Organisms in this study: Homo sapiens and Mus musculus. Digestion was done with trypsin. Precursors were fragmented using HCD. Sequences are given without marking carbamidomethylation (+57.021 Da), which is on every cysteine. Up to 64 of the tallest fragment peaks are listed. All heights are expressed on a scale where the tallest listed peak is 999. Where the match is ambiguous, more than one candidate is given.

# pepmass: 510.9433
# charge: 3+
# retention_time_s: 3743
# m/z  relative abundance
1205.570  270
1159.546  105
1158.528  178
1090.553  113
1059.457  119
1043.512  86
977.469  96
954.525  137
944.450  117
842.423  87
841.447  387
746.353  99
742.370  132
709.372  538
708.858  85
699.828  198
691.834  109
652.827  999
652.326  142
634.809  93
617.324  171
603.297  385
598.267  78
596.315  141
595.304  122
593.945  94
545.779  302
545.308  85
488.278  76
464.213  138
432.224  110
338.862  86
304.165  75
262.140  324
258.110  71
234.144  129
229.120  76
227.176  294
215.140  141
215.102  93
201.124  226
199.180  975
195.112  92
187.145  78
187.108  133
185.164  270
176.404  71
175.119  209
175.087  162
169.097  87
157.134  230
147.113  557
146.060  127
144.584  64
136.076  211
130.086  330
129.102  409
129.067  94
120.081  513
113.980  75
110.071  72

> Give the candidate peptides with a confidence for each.
* ILVDLERLDW(ox)DK (90%)

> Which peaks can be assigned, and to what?
129.102: y1-18 | 130.086: y1-17 | 147.113: y1 | 187.108: internal VD-28 | 199.180: a2 | 201.124: internal DL-28 | 215.102: internal VD | 227.176: b2 | 229.120: internal DL | 262.140: y2 | 464.213: y3 | 545.779: y8^2 | 603.297: y9^2 | 652.827: y10^2 | 709.372: y11^2 | 977.469: y7 | 1090.553: y8 | 1205.570: y9

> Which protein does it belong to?
Glycogen phosphorylase, muscle form (Pygm, Q9WUB3, Mus musculus), residues 353 to 364.

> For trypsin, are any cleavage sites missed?
1 (after R7).

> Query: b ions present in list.
b2.